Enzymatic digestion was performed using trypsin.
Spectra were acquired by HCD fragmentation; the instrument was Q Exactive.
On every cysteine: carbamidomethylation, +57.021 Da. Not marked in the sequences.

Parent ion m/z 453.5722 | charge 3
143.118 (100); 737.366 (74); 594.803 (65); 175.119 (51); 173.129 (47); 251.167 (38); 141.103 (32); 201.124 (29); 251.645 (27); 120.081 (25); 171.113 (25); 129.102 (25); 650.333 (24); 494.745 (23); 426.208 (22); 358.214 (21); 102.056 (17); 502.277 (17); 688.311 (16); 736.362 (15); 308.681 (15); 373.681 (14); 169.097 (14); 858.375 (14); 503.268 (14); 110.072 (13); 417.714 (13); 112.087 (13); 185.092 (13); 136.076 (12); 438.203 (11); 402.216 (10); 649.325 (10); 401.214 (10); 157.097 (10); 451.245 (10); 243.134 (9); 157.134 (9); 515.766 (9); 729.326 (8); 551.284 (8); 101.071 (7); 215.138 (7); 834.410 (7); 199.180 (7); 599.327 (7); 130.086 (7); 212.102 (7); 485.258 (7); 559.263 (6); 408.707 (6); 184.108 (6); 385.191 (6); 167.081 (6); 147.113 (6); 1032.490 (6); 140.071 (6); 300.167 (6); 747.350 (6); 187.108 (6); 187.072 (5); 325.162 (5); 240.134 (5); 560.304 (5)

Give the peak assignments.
[(102.056, "E immonium"), (112.087, "R-NH3 immonium"), (143.118, "a_2"), (171.113, "b_2"), (175.119, "y_1"), (240.134, "b_3-H2O"), (243.134, "y_4-NH3²⁺"), (251.645, "y_4²⁺"), (373.681, "y_6²⁺"), (438.203, "y_7²⁺"), (485.258, "y_4-NH3"), (494.745, "y_8²⁺"), (551.284, "y_9²⁺"), (594.803, "y_10²⁺"), (729.326, "y_6-NH3"), (858.375, "y_7-NH3")]

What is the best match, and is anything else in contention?
AVSLIEEDNGRR (confident, 99%)

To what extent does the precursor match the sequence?
Expected m/z 453.5723; deviation -0.2 ppm.